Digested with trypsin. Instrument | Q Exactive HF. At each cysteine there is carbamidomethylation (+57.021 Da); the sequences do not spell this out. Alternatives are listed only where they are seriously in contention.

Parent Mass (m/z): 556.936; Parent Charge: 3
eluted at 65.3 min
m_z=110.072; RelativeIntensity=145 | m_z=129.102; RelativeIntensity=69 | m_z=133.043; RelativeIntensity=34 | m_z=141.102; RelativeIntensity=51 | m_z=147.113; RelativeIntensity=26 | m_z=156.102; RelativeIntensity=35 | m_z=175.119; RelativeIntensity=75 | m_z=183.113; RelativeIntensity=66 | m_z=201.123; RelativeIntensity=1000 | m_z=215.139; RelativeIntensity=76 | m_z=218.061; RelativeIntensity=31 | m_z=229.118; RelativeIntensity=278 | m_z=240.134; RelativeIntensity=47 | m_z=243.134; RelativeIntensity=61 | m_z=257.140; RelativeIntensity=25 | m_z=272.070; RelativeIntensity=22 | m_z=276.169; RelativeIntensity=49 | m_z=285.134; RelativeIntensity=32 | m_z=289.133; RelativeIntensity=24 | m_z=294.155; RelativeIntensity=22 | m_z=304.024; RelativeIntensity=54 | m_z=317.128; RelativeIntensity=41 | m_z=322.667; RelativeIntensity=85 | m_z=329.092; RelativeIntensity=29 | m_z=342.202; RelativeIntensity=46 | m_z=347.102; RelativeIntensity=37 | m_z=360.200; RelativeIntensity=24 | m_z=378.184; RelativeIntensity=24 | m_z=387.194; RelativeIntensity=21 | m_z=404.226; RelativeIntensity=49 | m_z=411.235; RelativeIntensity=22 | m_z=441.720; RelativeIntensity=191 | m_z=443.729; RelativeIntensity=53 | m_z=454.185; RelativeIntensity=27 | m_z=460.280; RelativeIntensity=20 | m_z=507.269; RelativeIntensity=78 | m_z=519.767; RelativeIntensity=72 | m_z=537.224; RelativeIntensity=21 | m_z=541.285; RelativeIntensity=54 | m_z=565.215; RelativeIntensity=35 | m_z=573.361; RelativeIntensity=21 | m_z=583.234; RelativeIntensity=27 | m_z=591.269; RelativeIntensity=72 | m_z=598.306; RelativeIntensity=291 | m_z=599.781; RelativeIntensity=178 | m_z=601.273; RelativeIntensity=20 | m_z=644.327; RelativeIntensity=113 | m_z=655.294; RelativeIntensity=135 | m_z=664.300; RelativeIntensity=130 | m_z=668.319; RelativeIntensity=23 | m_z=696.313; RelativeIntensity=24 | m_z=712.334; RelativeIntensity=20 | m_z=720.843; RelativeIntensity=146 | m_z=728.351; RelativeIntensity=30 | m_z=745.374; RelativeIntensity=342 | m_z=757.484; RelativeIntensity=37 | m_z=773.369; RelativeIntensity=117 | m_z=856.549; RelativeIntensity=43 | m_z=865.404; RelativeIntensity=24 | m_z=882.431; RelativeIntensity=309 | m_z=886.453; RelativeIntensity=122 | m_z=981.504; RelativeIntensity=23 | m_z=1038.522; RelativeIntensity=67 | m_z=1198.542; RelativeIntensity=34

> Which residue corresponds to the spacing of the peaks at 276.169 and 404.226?
The peaks are 128.057 apart, matching glutamine (Q) with residue mass 128.059.

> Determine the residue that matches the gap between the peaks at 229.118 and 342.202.
The difference is 113.084, which corresponds to leucine or isoleucine (L/I), residue mass 113.084.

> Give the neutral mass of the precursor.
(m/z − 1.00728) × 3 = 1667.786 Da.

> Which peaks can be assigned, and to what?
H immonium at 110.072; C(cam) immonium at 133.043; y1 at 175.119; a2 at 201.123; LE-CO internal at 215.139; CG internal at 218.061; b2 at 229.118; LE internal at 243.134; HF-CO internal at 257.140; y2 at 276.169; HF internal at 285.134; GVH internal at 294.155; CGV internal at 317.128; ECG-H2O internal at 329.092; b3 at 342.202; ECG internal at 347.102; y3-NH3 at 387.194; y3 at 404.226; y7++ at 441.720; CGVH internal at 454.185; y9++ at 519.767; y4 at 541.285; y10-NH3++ at 591.269; y5 at 598.306; y10++ at 599.781; y11-H2O++ at 655.294; y11++ at 664.300; y12-NH3++ at 712.334; y12++ at 720.843; y6-NH3 at 728.351; y6 at 745.374; y7-NH3 at 865.404; y7 at 882.431; y8 at 981.504; y9 at 1038.522

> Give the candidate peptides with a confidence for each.
DLLECGVHFGHQTR
Certainty: confident, 99%
Could also be: none close

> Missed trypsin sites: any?
None were missed.

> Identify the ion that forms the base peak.
m/z: 201.123 | Ion: a2 | Description: the first 2 residues (DL), charge 1+, minus CO

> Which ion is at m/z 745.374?
The peak at m/z 745.374 is y6: the last 6 residues (FGHQTR), charge 1+.

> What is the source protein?
Small ribosomal subunit protein uS2 (rpsB, A0AAI8QG63), residues 6 to 19.